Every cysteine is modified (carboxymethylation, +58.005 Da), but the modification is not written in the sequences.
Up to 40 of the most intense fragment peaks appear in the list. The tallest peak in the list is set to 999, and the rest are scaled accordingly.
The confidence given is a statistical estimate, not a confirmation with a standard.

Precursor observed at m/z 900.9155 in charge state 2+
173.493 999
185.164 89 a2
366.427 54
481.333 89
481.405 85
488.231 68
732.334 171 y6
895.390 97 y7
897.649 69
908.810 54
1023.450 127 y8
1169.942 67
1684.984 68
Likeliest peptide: VIQCYIQYGNEEQR
Probability: 60%
Alternative assignments: none

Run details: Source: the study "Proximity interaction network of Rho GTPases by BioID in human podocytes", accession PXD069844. Sample source (organism): Homo sapiens. Recorded for this sample: material: immortalized podocytes, streptavidin pulldown. For digestion, trypsin was used. Analysis was carried out on Orbitrap Fusion.